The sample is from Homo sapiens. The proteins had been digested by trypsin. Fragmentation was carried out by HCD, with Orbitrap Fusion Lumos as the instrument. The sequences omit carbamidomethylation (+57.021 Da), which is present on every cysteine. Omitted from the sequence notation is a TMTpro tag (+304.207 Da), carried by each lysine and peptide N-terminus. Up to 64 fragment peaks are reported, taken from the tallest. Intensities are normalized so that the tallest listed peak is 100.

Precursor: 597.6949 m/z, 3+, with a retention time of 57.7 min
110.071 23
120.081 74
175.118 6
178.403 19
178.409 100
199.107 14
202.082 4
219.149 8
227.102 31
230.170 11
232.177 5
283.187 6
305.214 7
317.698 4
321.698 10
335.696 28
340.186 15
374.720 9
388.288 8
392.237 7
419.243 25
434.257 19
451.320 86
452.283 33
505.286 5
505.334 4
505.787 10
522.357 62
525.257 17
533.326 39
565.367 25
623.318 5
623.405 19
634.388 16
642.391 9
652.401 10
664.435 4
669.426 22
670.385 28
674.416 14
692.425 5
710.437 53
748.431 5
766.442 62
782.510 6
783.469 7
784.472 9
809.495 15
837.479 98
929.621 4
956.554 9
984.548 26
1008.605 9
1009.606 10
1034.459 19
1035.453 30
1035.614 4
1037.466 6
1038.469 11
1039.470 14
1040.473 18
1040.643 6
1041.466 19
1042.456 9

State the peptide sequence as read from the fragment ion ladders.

From precursor m/z 597.6949 and charge 3+, the neutral mass comes to 1790.063 Da.

The y series is read from the C-terminus and starts from water plus a proton (19.018):
y1 451.320: +432.302 = K(+304.21)
y2 522.357: +71.037 = A
y3 669.426: +147.069 = F
y4 782.510: +113.084 = L/I
y6 1008.605: +226.095 = a gap that may be E + P (this step gives no order)
MH+ exceeds the last y ion by 782.47, corresponding to a gap that this step does not resolve

For the b series, read from the N-terminus and start from a proton (1.007):
b1 434.257: +433.250 = E with the terminal +304.21
b2 533.326: +99.069 = V
b3 670.385: +137.059 = H
b4 783.469: +113.084 = L/I

The steps fix EVHL[226.095 Da]LFAK, where a mass stands for residues that they leave open. L is written for L/I.

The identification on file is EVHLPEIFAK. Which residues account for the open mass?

226.095 Da is PE, whose residues add up to 226.095.
Peptide mass: 1790.059 Da (calculated).

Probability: 99%
Assigned peaks: 451.320 is y1 | 522.357 is y2 | 669.426 is y3 | 782.510 is y4 | 1008.605 is y6 | 434.257 is b1 | 533.326 is b2 | 670.385 is b3 | 335.696 is b3^2+ | 783.469 is b4 | 392.237 is b4^2+ | 505.286 is b6^2+ | 652.401 is y3-17 | 505.334 is a2 | 642.391 is a3 | 340.186 is int. LPE | 110.071 is immonium H | 120.081 is immonium F | 305.214 is intact tag | 1009.606 is y6 isotope